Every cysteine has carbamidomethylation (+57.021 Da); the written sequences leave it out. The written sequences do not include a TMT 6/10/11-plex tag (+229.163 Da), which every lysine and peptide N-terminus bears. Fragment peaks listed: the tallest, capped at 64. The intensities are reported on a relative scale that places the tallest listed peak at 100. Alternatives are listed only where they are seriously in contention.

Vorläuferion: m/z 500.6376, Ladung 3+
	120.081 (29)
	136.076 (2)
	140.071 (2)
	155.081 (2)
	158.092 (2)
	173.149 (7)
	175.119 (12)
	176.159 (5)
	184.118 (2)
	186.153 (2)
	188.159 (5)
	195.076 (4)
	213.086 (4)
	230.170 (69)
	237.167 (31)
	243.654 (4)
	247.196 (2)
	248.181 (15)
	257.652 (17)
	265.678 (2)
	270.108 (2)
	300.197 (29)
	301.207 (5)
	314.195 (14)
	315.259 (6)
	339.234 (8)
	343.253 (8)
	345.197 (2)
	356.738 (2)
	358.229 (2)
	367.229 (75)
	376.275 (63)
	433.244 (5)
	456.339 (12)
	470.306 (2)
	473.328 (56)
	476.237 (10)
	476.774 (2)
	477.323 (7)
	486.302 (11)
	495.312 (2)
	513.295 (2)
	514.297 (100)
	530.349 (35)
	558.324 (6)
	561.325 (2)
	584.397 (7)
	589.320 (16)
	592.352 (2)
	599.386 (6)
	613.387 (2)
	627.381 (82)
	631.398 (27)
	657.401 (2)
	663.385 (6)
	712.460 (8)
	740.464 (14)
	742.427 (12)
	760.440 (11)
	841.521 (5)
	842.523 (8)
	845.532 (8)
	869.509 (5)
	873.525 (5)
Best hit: HFLIETGPK (near certain)
PTMs: only the fixed ones
Theoretical neutral mass: 1498.8913 Da
Error: -0.2 ppm
Cleavages seen: 8 of 8
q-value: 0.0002
Taxon: Homo sapiens
Assigned peaks:
	120.081 (29) <imm F>
	136.076 (2) <unknown>
	140.071 (2) <unknown>
	155.081 (2) <int GP>
	158.092 (2) <unknown>
	173.149 (7) <unknown>
	175.119 (12) <unknown>
	176.159 (5) <unknown>
	184.118 (2) <b1++>
	186.153 (2) <unknown>
	188.159 (5) <unknown>
	195.076 (4) <unknown>
	213.086 (4) <unknown>
	230.170 (69) <intact tag>
	237.167 (31) <y2++>
	243.654 (4) <unknown>
	247.196 (2) <unknown>
	248.181 (15) <unknown>
	257.652 (17) <b2++>
	265.678 (2) <y3++>
	270.108 (2) <unknown>
	300.197 (29) <unknown>
	301.207 (5) <unknown>
	314.195 (14) <b3++>
	315.259 (6) <unknown>
	339.234 (8) <a1>
	343.253 (8) <unknown>
	345.197 (2) <unknown>
	356.738 (2) <unknown>
	358.229 (2) <unknown>
	367.229 (75) <b1>
	376.275 (63) <y1>
	433.244 (5) <unknown>
	456.339 (12) <unknown>
	470.306 (2) <unknown>
	473.328 (56) <y2>
	476.237 (10) <unknown>
	476.774 (2) <b6-H2O++>
	477.323 (7) <unknown>
	486.302 (11) <a2>
	495.312 (2) <unknown>
	513.295 (2) <unknown>
	514.297 (100) <b2>
	530.349 (35) <y3>
	558.324 (6) <unknown>
	561.325 (2) <unknown>
	584.397 (7) <unknown>
	589.320 (16) <unknown>
	592.352 (2) <unknown>
	599.386 (6) <a3>
	613.387 (2) <y4-H2O>
	627.381 (82) <b3>
	631.398 (27) <y4>
	657.401 (2) <unknown>
	663.385 (6) <unknown>
	712.460 (8) <unknown>
	740.464 (14) <b4>
	742.427 (12) <y5-H2O>
	760.440 (11) <y5>
	841.521 (5) <unknown>
	842.523 (8) <unknown>
	845.532 (8) <unknown>
	869.509 (5) <b5>
	873.525 (5) <y6>

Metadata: The sample was sourced from Homo sapiens. Experimental condition: material: lung tissue; clinical group: never-smoker lung adenocarcinoma without EGFR or ALK alteration; extract: tryptic peptides, high-pH reversed-phase fraction, global proteome; fraction: 16. The proteins had been digested by trypsin. Fragmentation: HCD; instrument: Q Exactive.